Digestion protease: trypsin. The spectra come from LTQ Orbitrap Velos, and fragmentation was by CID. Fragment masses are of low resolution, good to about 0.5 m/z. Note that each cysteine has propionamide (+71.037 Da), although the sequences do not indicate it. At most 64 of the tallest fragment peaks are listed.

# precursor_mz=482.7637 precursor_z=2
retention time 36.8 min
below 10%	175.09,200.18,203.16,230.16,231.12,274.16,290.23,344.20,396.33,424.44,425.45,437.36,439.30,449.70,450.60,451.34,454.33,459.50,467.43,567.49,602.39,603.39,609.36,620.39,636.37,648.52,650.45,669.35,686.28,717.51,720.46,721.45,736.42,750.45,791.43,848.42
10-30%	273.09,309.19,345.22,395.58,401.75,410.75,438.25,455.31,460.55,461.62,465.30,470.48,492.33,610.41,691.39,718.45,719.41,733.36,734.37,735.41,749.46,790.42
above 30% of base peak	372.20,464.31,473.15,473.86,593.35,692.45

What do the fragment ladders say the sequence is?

The uncharged mass of the precursor at m/z 482.7637 (2+) is 963.513 Da.

y ladder from the C-terminus, baseline water + proton = 19.018:
y1 175.09: +156.07 = R
y2 274.16: +99.07 = V
y3 345.22: +71.06 = A
y4 492.33: +147.11 = F
y5 593.35: +101.02 = T
y6 692.45: +99.10 = V
The last y ion falls 272.07 short of MH+, which corresponds to an unassigned stretch

Reading from the N-terminal end, the b series starts at a proton (1.007):
b(n) 273.09: +272.08 = an unassigned stretch
b(n) 372.20: +99.11 = V
b(n) 473.15: +100.95 = T
b(n) 620.39: +147.24 = F
b(n) 691.39: +71.00 = A
b(n) 790.42: +99.03 = V
Remainder from the last b ion to MH+ minus water: 156.09 = R

So far the sequence reads [gap 272.08]VTFAVR, with masses in place of the unread parts.

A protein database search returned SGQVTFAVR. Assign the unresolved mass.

SGQ accounts for the 272.08 gap (calc. 272.112).
Whole peptide: calculated 963.514 Da, measured 963.513.

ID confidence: secure
Ions assigned: 175.09 [y1], 274.16 [y2], 345.22 [y3], 492.33 [y4], 593.35 [y5], 692.45 [y6], 410.75 [y7²⁺], 273.09 [b3], 372.20 [b4], 473.15 [b5], 620.39 [b6], 691.39 [b7], 790.42 [b8], 455.31 [b5-H2O], 602.39 [b6-H2O], 344.20 [a4], 473.86 [p-H2O²⁺], 791.43 [b8 M+1]